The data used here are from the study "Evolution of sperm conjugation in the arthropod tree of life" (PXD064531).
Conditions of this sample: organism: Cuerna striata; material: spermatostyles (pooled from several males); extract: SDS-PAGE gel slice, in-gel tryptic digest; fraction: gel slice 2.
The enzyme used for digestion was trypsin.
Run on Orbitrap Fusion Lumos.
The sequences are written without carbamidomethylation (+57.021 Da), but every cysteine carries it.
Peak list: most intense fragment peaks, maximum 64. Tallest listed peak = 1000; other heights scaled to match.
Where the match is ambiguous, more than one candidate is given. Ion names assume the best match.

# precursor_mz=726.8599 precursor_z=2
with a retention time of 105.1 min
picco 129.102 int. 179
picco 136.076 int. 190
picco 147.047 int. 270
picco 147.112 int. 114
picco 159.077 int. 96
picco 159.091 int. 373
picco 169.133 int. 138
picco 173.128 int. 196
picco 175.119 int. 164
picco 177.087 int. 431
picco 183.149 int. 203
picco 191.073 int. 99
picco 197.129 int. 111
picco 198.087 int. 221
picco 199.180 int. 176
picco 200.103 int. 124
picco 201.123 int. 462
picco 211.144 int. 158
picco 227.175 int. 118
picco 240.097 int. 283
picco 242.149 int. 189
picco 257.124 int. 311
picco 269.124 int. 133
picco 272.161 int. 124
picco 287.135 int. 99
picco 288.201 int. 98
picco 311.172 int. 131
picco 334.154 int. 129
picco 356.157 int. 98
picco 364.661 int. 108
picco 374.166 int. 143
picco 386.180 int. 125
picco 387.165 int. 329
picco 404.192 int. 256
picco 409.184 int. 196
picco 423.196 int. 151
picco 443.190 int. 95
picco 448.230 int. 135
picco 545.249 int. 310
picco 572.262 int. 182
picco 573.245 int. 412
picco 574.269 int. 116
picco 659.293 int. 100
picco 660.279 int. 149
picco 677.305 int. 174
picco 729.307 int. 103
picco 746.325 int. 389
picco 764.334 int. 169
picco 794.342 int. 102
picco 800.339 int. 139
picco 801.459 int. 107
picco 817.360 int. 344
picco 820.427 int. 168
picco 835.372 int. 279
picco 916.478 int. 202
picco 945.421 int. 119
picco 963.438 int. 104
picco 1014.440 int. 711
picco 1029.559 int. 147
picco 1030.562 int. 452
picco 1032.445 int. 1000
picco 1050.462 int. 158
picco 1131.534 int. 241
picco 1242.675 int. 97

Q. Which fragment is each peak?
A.
- y2, 177.087
- b2, 257.124
- b3, 404.192
- b5, 677.305
- b6, 764.334
- b7, 835.372
- b8, 963.438
- b9, 1050.462
- y2-H2O, 159.077
- y3-H2O, 272.161
- b2-NH3, 240.097
- b3-H2O, 386.180
- b3-NH3, 387.165
- b4-H2O, 572.262
- b4-NH3, 573.245
- b5-H2O, 659.293
- b5-NH3, 660.279
- b6-H2O, 746.325
- b7-H2O, 817.360
- b8-H2O, 945.421
- b9-H2O, 1032.445
- int SL-CO, 173.128
- int LL-CO, 199.180
- int AQ, 200.103
- int SL, 201.123
- int LL, 227.175
- int SAQ-H2O, 269.124
- int SAQ, 287.135
- int FW, 334.154
- int SSAQ, 374.166
- Imm-W, 159.091

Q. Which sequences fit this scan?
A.
* QQFWSSAQSLLSA (high)

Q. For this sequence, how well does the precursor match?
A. Calculated m/z: 726.8595; error: +0.5 ppm.